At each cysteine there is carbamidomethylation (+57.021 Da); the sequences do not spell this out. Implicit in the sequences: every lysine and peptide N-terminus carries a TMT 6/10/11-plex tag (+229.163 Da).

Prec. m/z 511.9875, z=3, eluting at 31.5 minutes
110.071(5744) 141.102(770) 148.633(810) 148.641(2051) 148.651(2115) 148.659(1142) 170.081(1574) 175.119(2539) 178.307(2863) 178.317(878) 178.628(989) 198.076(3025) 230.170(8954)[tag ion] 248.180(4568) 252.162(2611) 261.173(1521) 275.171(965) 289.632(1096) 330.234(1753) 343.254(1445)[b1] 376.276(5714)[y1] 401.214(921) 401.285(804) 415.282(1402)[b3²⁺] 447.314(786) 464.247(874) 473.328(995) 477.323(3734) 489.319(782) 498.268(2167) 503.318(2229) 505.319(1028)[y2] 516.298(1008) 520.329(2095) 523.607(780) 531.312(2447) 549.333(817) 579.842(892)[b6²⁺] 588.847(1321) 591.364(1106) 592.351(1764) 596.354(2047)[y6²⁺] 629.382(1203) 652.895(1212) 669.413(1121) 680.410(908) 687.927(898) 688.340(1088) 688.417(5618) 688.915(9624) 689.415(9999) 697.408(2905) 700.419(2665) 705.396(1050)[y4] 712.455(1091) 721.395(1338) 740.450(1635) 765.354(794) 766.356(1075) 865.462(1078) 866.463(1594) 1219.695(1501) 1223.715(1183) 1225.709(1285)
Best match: IKEAEEK
Assignment confidence: 55%
Competing matches: LEKAEEK (prob. 30%); none of these (prob. 15%)
Precursor neutral mass: 1532.941 Da

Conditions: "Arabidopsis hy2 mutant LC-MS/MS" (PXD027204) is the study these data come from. Species sampled: Arabidopsis thaliana. The sample: strain: Col-4; material: seedlings; genotype: wild type; medium: half-strength Murashige and Skoog, 1% sucrose, agar; fraction: 5. Digestion: trypsin. These are HCD spectra acquired on Orbitrap Fusion Lumos.